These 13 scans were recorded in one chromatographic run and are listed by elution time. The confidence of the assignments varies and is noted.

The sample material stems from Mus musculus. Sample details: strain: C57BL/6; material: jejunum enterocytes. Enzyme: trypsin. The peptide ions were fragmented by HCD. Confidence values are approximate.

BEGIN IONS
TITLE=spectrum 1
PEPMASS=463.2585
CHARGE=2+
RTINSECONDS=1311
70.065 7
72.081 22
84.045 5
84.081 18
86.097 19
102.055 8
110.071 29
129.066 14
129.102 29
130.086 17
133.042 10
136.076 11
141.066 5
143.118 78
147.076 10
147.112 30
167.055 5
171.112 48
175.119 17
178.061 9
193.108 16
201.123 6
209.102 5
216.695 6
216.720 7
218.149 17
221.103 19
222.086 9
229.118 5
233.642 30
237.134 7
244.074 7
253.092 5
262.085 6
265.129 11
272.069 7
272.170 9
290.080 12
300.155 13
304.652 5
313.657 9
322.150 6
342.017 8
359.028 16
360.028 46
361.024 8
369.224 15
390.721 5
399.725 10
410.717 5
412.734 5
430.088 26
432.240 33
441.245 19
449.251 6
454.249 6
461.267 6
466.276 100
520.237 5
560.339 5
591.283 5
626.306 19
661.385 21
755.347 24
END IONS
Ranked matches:
* (+26.02)-THTVGSVAK	probable, 85%
Calculated monoisotopic mass: 924.5029 Da
Protein: Villin-1 (Vil1, Q62468)
Precursor neutral mass: 924.502 Da
Peak annotations: 72.081 imm V, 84.081 imm K-NH3, 110.071 imm H, 129.102 y1-H2O, 130.086 y1-NH3, 147.112 y1, 201.123 y2-NH3, 218.149 y2, 237.134 a2, 265.129 b2, 390.721 y8-H2O 2+, 399.725 y8 2+, 454.249 prec-H2O 2+, 461.267 y5, 560.339 y6, 591.283 b6-H2O, 661.385 y7

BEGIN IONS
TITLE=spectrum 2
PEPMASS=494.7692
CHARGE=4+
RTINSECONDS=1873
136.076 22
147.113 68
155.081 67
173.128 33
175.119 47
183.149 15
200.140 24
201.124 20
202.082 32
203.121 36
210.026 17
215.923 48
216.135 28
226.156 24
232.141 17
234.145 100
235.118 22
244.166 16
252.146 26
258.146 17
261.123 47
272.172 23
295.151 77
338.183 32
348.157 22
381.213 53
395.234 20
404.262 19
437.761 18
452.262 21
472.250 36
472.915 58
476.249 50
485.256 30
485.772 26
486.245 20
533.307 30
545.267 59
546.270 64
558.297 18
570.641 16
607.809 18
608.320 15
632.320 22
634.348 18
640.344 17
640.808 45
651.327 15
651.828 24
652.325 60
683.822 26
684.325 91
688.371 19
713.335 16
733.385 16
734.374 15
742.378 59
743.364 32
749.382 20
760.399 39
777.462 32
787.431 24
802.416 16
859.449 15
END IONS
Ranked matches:
* GPLPKPHSVSLNDTETRK	probable, 90%
Calculated monoisotopic mass: 1975.0487 Da
Protein: Vesicle-associated membrane protein-associated protein A (Vapa, Q9WV55)
Precursor neutral mass: 1975.048 Da
Peak annotations: 147.113 y1, 155.081 b2, 258.146 y4-H2O 2+, 404.262 y3, 533.307 y4, 634.348 y5, 640.344 y17 3+, 733.385 y13-H2O 2+, 742.378 y13 2+, 749.382 y6

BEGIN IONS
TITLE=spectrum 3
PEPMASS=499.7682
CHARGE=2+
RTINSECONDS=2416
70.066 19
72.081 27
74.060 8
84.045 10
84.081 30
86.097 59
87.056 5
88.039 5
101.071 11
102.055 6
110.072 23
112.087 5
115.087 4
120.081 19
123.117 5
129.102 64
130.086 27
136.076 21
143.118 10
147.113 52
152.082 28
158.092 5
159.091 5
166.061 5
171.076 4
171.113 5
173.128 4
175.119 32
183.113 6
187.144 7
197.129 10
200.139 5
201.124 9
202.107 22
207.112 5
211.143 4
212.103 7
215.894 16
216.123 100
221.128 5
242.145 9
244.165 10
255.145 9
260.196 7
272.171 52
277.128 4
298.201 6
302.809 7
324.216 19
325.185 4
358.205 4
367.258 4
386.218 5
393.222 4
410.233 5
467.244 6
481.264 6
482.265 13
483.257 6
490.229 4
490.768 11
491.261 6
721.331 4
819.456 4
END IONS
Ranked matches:
* (+42.01)-HPYEVAIK	uncertain, 45%
Precursor neutral mass: 997.522 Da
Peak annotations: 70.066 imm P, 72.081 imm V, 84.045 imm E-H2O, 84.081 imm K-NH3, 86.097 imm L/I, 102.055 imm E, 110.072 imm H, 129.102 y1-H2O, 130.086 y1-NH3, 136.076 imm Y, 147.113 y1, 152.082 a1, 260.196 y2, 277.128 b2, 410.233 y7 2+, 490.768 prec-H2O 2+, 491.261 prec-NH3 2+, 721.331 b6-H2O, 819.456 y7

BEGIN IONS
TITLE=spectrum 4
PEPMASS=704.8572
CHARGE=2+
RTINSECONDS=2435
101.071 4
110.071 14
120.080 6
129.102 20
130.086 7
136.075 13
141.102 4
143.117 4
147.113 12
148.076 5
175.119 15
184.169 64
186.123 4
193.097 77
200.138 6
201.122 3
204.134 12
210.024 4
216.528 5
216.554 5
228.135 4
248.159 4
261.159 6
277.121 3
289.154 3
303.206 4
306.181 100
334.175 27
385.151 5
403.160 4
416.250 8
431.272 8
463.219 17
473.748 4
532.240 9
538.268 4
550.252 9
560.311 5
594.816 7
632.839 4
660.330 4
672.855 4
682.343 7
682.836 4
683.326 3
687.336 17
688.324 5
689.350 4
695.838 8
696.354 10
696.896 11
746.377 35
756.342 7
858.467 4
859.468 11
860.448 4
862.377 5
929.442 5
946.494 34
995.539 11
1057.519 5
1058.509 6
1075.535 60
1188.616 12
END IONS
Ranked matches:
* (+57.02)-YLESLGEEQRK	favoured, 75%
Precursor neutral mass: 1407.700 Da
Peak annotations: 101.071 imm Q, 129.102 y1-H2O, 130.086 y1-NH3, 136.075 imm Y, 147.113 y1, 193.097 a1, 201.122 int(SL), 306.181 a2, 334.175 b2, 431.272 y3, 463.219 b3, 473.748 y8 2+, 532.240 b4-H2O, 538.268 y9 2+, 550.252 b4, 560.311 y4, 594.816 y10 2+, 689.350 y5, 695.838 prec-H2O 2+, 696.354 prec-NH3 2+, 746.377 y6, 859.468 y7, 946.494 y8, 1057.519 y9-H2O, 1058.509 y9-NH3, 1075.535 y9, 1188.616 y10

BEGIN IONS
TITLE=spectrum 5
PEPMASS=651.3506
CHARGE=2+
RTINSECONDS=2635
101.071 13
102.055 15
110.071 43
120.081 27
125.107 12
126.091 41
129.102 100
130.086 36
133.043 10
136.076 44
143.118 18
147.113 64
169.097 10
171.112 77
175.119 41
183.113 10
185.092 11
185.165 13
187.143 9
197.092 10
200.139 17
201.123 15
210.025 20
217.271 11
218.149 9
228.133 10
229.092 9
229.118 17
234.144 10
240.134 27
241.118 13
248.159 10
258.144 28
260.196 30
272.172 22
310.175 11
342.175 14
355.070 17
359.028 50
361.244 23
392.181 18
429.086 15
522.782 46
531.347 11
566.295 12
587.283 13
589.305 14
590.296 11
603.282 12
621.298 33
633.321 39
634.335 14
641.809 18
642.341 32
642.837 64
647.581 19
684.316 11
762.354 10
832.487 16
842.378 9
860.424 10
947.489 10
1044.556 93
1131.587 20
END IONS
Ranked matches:
* (+42.01)-KSPDSDVAVTLK	probable, 90%
Calculated monoisotopic mass: 1300.6874 Da
Protein: Eukaryotic translation initiation factor 5B (Eif5b, Q05D44)
Precursor neutral mass: 1300.687 Da
Peak annotations: 129.102 y1-H2O, 130.086 y1-NH3, 143.118 a1, 147.113 y1, 171.112 b1, 183.113 int(VT-H2O), 185.092 int(SP), 201.123 int(VT), 240.134 b2-H2O, 241.118 b2-NH3, 258.144 b2, 260.196 y2, 361.244 y3, 522.782 y10 2+, 531.347 y5, 566.295 y11 2+, 642.341 prec-H2O 2+, 642.837 prec-NH3 2+, 1044.556 y10, 1131.587 y11

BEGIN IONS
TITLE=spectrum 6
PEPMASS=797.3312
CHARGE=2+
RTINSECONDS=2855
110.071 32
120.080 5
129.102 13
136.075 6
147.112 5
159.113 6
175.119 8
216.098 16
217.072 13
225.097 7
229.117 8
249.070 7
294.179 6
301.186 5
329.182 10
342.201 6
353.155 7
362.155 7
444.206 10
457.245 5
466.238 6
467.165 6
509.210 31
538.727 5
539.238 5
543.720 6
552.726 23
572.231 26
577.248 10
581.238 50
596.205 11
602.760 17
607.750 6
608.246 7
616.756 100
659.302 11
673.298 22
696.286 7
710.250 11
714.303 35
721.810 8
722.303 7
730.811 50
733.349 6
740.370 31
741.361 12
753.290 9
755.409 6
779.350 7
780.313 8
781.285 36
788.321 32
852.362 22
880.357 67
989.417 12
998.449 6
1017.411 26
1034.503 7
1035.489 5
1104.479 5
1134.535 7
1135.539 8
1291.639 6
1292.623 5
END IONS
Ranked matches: no peptide assigned
Precursor neutral mass: 1592.648 Da

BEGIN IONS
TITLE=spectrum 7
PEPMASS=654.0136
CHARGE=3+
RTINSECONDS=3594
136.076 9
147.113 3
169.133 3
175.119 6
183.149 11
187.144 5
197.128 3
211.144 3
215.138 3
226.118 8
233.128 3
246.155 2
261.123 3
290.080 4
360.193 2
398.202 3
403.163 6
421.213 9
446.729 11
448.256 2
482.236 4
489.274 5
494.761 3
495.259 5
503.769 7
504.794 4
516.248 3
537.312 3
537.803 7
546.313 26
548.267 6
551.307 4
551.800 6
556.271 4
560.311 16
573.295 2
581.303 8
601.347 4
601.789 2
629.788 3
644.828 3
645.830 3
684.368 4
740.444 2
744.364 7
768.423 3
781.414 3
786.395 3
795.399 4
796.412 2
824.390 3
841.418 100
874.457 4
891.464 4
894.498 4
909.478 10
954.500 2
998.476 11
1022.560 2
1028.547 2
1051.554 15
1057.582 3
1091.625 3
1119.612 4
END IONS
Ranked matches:
* (+42.01)-IDREKPQPIPYVYGSR	favoured, 80%
Precursor neutral mass: 1959.019 Da
Peak annotations: 136.076 imm Y, 175.119 y1, 183.149 int(PI-CO), 211.144 int(PI), 226.118 int(PQ), 233.128 int(PY-CO), 261.123 int(PY), 360.193 int(PYV), 421.213 y7 2+, 446.729 b7-NH3 2+, 482.236 y4, 494.761 b8-H2O 2+, 495.259 b8-NH3 2+, 503.769 b8 2+, 551.307 b9-H2O 2+, 551.800 b9-NH3 2+, 556.271 b4, 560.311 b9 2+, 581.303 y5, 684.368 b5, 744.364 y6, 781.414 b6, 824.390 y7-NH3, 841.418 y7, 891.464 b7-H2O, 909.478 b7, 954.500 y8, 1051.554 y9, 1091.625 a9, 1119.612 b9

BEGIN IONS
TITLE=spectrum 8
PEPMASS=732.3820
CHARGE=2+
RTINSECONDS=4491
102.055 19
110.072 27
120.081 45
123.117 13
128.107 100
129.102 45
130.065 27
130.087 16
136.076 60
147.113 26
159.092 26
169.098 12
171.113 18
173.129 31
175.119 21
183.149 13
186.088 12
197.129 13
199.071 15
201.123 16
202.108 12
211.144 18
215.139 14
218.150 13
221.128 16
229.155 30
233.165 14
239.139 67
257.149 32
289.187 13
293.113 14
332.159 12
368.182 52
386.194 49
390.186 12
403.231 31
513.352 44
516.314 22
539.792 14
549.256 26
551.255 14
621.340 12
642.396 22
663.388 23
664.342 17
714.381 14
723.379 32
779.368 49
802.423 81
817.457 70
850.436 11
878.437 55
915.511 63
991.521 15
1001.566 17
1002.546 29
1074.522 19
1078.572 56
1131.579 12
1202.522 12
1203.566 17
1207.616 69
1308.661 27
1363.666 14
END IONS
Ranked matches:
* (+42.01)-ITEYLC(+57.02)EPLRK	probable, 90%
Calculated monoisotopic mass: 1462.7490 Da
Precursor neutral mass: 1462.749 Da
Peak annotations: 102.055 imm E, 128.107 a1, 129.102 y1-H2O, 130.087 y1-NH3, 136.076 imm Y, 147.113 y1, 183.149 int(PL-CO), 211.144 int(PL), 229.155 a2, 239.139 b2-H2O, 257.149 b2, 293.113 int(EY), 368.182 b3-H2O, 386.194 b3, 513.352 y4, 539.792 y8 2+, 549.256 b4, 642.396 y5, 723.379 prec-H2O 2+, 802.423 y6, 915.511 y7, 1078.572 y8, 1207.616 y9, 1308.661 y10

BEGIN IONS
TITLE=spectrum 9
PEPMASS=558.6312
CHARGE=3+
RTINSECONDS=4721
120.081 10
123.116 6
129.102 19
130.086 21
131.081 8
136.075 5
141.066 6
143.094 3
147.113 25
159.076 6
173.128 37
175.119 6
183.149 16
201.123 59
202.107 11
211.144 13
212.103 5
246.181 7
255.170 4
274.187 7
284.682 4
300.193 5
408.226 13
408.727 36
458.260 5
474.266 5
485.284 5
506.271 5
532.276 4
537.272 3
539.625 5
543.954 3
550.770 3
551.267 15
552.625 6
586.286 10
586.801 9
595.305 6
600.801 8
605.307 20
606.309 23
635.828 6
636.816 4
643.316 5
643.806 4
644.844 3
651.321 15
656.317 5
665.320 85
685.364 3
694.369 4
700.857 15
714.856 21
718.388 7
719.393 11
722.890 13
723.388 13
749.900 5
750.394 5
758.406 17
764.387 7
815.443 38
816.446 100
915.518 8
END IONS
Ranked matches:
* GTAGVVPVVPGEVEVVK with a calcium ion in place of two protons (+37.947 Da); the site is not settled	probable, 90%
Protein: Mitogen-activated protein kinase 3 (Mapk3, Q63844)
Precursor neutral mass: 1672.872 Da
Peak annotations: 129.102 y1-H2O, 130.086 y1-NH3, 131.081 a2, 141.066 b2-H2O, 147.113 y1, 159.076 b2, 173.128 y3 2+, 212.103 b3-H2O, 246.181 y2, 539.625 y16 3+, 552.625 prec-H2O 3+, 586.801 y11-NH3 2+, 595.305 y11 2+, 644.844 y12 2+, 722.890 y14 2+, 723.388 y14 2+ iso1, 749.900 y15-NH3 2+, 758.406 y15 2+

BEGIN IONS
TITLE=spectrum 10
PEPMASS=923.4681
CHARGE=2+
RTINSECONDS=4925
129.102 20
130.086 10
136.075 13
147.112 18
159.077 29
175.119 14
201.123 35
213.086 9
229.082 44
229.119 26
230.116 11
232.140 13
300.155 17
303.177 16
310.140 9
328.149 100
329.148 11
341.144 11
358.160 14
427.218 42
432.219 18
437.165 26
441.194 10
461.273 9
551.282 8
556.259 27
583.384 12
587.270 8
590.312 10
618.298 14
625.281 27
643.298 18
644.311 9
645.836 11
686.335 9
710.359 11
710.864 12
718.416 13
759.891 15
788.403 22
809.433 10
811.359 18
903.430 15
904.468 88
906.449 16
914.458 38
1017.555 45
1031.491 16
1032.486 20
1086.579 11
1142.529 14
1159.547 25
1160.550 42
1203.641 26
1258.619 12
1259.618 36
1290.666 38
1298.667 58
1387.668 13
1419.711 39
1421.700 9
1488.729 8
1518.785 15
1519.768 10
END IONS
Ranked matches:
* (+42.01)-ADVVESWIGEKENSLK	probable, 85%
Calculated monoisotopic mass: 1844.9156 Da
Protein: Spectrin alpha chain, non-erythrocytic 1 (Sptan1, P16546)
Precursor neutral mass: 1844.922 Da
Peak annotations: 129.102 y1-H2O, 130.086 y1-NH3, 147.112 y1, 201.123 int(SL), 229.082 b2, 229.119 int(VE), 300.155 a3, 310.140 b3-H2O, 328.149 b3, 427.218 b4, 461.273 y4, 556.259 b5, 590.312 y5, 625.281 b6-H2O, 643.298 b6, 645.836 y11 2+, 710.359 y12 2+, 710.864 y12 2+ iso1, 718.416 y6, 759.891 y13 2+, 809.433 y14 2+, 811.359 b7-H2O, 904.468 y8, 914.458 prec-H2O 2+, 1017.555 y9, 1203.641 y10, 1290.666 y11, 1419.711 y12, 1518.785 y13

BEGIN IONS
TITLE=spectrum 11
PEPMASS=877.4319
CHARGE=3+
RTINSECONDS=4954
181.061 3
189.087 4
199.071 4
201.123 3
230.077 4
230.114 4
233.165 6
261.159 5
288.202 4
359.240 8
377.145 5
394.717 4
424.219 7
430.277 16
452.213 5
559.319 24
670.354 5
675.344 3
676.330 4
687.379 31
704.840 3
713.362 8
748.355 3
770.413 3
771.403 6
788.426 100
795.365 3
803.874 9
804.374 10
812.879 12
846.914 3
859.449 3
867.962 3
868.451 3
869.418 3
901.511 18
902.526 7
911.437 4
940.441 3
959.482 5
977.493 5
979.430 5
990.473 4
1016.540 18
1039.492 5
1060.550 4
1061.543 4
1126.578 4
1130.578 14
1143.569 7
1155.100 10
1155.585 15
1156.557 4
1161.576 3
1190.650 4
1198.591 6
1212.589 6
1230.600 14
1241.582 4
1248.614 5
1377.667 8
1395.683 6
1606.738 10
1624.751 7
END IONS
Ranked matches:
* ESGPVLDM(+57.02)PVPSSFNDITQEAALR	outside chance, 25%
* ESGPVLD(+57.02)MPVPSSFNDITQEAALR	outside chance, 15%
Localization is not certain.
Precursor neutral mass: 2629.274 Da
Peak annotations, taking the likeliest candidate: 189.087 a2, 199.071 b2-H2O, 230.077 int(ND), 230.114 int(TQ), 288.202 y2, 359.240 y3, 377.145 int(FND), 394.717 y7 2+, 430.277 y4, 452.213 b5-H2O, 559.319 y5, 670.354 y6-NH3, 687.379 y6, 770.413 y7-H2O, 771.403 y7-NH3, 788.426 y7, 901.511 y8, 1016.540 y9, 1130.578 y10, 1198.591 y22-H2O 2+

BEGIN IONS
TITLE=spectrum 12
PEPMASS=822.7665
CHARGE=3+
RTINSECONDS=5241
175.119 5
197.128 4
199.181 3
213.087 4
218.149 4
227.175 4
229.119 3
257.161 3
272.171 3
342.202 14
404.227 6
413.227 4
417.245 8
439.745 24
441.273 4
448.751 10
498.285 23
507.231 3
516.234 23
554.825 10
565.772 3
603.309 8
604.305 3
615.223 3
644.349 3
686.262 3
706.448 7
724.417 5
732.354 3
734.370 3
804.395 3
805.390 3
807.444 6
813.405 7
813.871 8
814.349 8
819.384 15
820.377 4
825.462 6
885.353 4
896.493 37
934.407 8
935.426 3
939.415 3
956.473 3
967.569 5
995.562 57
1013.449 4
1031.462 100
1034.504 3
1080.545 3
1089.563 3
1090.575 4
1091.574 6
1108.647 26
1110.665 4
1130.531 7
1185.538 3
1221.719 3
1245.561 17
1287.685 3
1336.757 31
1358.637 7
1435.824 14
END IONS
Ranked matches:
* (+42.01)-RLVGQGATAVLLDVPDSEGEAQAK	uncertain, 55%
Precursor neutral mass: 2465.278 Da
Peak annotations: 197.128 int(VP), 199.181 int(LL-CO), 213.087 int(PD), 218.149 y2, 227.175 int(LL), 229.119 int(LD), 342.202 int(LLD), 404.227 b8-H2O 2+, 413.227 b8 2+, 417.245 y4, 439.745 b9-H2O 2+, 441.273 int(VLLD), 448.751 b9 2+, 498.285 b10 2+, 507.231 y10-H2O 2+, 516.234 y10 2+, 554.825 b11 2+, 565.772 y11 2+, 603.309 y6, 615.223 int(PDSEGE), 724.417 b7, 732.354 y7, 807.444 b8-H2O, 819.384 y8, 825.462 b8, 896.493 b9, 934.407 y9, 967.569 a10, 995.562 b10, 1013.449 y10-H2O, 1031.462 y10, 1108.647 b11, 1130.531 y11, 1221.719 b12, 1245.561 y12, 1336.757 b13, 1358.637 y13, 1435.824 b14

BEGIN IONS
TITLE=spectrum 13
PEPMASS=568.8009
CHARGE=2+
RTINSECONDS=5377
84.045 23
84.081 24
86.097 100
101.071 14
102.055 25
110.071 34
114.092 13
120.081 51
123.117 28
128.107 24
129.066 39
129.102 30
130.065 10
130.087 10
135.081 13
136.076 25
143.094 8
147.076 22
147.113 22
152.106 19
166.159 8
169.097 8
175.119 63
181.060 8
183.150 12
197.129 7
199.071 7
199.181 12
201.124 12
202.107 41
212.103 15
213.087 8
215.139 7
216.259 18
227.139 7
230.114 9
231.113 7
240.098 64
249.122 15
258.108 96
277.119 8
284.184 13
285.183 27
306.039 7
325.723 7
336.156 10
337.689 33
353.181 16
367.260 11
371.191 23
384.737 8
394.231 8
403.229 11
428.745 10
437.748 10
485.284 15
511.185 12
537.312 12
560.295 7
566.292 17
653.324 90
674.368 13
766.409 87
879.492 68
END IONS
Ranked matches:
* (+42.01)-SQLLSYIDR	probable, 85%
Calculated monoisotopic mass: 1135.5873 Da
Protein: DNA replication licensing factor MCM7 (Mcm7, Q61881)
Precursor neutral mass: 1135.587 Da
Peak annotations: 84.045 imm Q-NH3, 86.097 imm L/I, 101.071 imm Q, 102.055 a1, 136.076 imm Y, 175.119 y1, 201.124 int(LS), 230.114 a2, 240.098 b2-H2O, 258.108 b2, 353.181 b3-H2O, 371.191 b3, 403.229 y3, 566.292 y4, 653.324 y5, 766.409 y6, 879.492 y7